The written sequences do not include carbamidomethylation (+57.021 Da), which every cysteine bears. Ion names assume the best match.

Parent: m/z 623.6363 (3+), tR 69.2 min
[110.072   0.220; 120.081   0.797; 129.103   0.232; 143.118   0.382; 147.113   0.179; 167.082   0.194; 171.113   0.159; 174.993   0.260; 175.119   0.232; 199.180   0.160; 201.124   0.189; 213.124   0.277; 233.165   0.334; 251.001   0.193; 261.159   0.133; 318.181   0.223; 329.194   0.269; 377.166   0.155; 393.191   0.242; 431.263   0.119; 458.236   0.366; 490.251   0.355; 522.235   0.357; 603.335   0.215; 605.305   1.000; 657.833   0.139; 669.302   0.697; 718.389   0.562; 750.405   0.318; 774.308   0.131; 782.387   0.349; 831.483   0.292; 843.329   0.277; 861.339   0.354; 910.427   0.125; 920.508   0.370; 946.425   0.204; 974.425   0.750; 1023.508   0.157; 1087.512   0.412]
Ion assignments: y1+ at 175.119 | y3+ at 393.191 | y4+ at 522.235 | y5+ at 669.302 | y6+ at 782.387 | b6+ at 774.308 | b7+ at 861.339 | b8+ at 974.425 | b9+ at 1087.512 | y3-CH4SO+ at 329.194 | y4-CH4SO+ at 458.236 | y5-CH4SO+ at 605.305 | y6-CH4SO+ at 718.389 | b7-H2O+ at 843.329 | b8-CH4SO+ at 910.427 | b9-CH4SO+ at 1023.508 | a8+ at 946.425 | Imm-F at 120.081
First choice: DRPM[+15.9949]EESLLLFEAM[+15.9949]R (0.99)
Modifications: oxidation on M4 and oxidation on M14; Calculated monoisotopic mass: 1867.8808 Da; Error: +3.3 ppm; Matched intensity: 59%; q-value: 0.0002; Protein's organism: Homo sapiens; Measured neutral mass: 1867.887 Da

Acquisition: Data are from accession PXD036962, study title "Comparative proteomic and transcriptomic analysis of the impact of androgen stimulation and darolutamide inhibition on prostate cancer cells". Sample organism: Homo sapiens. Peptides were produced with trypsin as the protease. The instrument was Q Exactive Plus, and the fragmentation method was HCD.